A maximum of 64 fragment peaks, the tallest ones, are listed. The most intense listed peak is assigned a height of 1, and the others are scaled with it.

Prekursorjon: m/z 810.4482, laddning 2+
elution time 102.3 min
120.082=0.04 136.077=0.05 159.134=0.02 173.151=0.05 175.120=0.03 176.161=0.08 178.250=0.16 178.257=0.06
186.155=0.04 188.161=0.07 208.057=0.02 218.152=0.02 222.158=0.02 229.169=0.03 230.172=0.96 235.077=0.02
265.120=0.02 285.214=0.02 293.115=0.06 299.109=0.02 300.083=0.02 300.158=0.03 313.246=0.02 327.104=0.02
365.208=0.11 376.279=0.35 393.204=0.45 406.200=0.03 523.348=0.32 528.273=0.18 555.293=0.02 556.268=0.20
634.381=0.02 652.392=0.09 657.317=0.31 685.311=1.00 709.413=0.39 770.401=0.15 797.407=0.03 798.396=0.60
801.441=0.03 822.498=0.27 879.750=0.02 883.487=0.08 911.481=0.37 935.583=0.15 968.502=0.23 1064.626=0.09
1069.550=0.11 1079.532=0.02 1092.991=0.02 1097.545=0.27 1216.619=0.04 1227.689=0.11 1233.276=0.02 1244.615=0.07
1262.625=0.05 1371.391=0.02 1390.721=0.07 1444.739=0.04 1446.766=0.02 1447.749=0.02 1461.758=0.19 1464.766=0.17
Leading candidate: [+229.1629]-M[+31.9898]YELLGEFK[+229.1629], 0.90
Formula: C69[13C]8H120N12[15N]2O21S
Monoisotopic mass: 1618.8682 Da
Mass error: +8.4 ppm
Bonds covered: 8 of 8
From protein: 2-hydroxyglutaryl-CoA dehydratase D-component (Dhaf_3912, B8FSD9)
Protein positions: 113-121
Measured neutral mass: 1618.882 Da
Peaks accounted for: 120.082 imm F | 136.077 imm Y | 230.172 whole tag | 265.120 internal YE-CO | 293.115 internal YE | 300.158 internal LGE | 365.208 a1 | 376.279 y1 | 393.204 b1 | 406.200 internal YEL | 523.348 y2 | 528.273 a2 | 556.268 b2 | 634.381 y3-H2O | 652.392 y3 | 657.317 a3 | 685.311 b3 | 709.413 y4 | 770.401 a4 | 798.396 b4 | 801.441 p-H2O^2 | 822.498 y5 | 883.487 a5 | 911.481 b5 | 935.583 y6 | 968.502 b6 | 1064.626 y7 | 1069.550 a7 | 1079.532 b7-H2O | 1097.545 b7 | 1216.619 a8 | 1227.689 y8 | 1244.615 b8

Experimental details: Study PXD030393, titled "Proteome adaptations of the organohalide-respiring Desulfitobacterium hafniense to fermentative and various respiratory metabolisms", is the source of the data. The sample originates from Desulfitobacterium hafniense DCB-2. Experimental condition: strain: DCB-2; material: cells; extract: OFF-Gel peptide fraction; fraction: 02. Enzyme: trypsin. Precursors were fragmented using HCD; instrument: Orbitrap Fusion Lumos.